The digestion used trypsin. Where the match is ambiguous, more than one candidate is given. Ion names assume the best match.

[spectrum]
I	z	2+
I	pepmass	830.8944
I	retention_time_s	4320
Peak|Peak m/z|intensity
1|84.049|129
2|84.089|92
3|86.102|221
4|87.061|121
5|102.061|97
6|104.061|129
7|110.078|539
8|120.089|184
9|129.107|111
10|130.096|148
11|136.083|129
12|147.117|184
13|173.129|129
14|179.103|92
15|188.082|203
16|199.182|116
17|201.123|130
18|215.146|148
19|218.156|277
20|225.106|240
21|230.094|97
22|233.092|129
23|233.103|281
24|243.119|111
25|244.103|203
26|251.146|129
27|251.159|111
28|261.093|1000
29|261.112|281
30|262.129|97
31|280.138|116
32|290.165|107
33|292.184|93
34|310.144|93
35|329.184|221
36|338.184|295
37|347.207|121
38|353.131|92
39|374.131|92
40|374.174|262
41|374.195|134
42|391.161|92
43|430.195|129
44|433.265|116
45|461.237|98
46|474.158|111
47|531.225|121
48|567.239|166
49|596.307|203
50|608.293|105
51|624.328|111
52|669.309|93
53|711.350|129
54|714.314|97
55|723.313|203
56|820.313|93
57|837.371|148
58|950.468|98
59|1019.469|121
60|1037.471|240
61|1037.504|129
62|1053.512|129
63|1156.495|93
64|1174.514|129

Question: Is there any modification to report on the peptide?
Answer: Modifications to report: none.

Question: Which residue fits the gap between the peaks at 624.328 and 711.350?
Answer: The residue matching the gap of 87.022 is serine (S), residue mass 87.032.

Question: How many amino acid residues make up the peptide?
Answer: It has 14 residues.

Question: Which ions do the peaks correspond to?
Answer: [(147.117, "y1 +K"), (218.156, "y2 +A"), (347.207, "y3 +E"), (461.237, "y4 +N"), (608.293, "y5 +F"), (723.313, "y6 +D"), (837.371, "y7 +N"), (950.468, "y8 +I"), (1037.504, "y9 +S"), (1174.514, "y10 +H"), (261.093, "b2 +ME"), (374.174, "b3 +L"), (624.328, "b5 +LH"), (711.350, "b6 +S"), (1053.512, "b9 +IND"), (201.123, "y2-NH3"), (329.184, "y3-H2O"), (1019.469, "y9-H2O"), (1156.495, "y10-H2O"), (233.092, "a2"), (338.184, "internal-LHS"), (391.161, "internal-FNE"), (430.195, "internal-SIND")]

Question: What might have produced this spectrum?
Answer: MELLHSINDFNEAK
Certainty: near certain

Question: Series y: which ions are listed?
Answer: y1, y2, y3, y4, y5, y6, y7, y8, y9 and y10.